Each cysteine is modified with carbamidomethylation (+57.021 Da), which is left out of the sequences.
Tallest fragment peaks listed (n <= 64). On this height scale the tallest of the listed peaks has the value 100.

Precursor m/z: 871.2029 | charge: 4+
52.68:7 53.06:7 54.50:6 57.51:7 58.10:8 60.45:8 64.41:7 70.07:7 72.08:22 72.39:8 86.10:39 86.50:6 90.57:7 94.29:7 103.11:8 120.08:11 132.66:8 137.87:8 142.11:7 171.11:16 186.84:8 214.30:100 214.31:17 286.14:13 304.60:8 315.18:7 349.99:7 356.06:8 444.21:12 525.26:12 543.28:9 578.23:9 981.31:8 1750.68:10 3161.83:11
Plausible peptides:
1. VADASVFPLIPDCRIQNVVYM[Oxidation]VGEKAADFIK [toss-up, 60%]
Measured neutral mass: 3480.782 Da
Interpreted peaks:
70.07 imm. P
72.08 imm. V
86.10 imm. L/I
120.08 imm. F
171.11 b2
286.14 b3
444.21 b5
525.26 b6-H2O
543.28 b6

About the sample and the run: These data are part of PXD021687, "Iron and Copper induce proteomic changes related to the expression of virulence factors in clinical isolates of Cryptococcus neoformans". Species: Cryptococcus neoformans VNI. Recorded for this sample: strain: clinical isolate 2807 (VNI); material: cytoplasmic protein extract of yeast cells; medium: minimal medium. The digest was prepared with trypsin. Spectrometer: Q Exactive HF.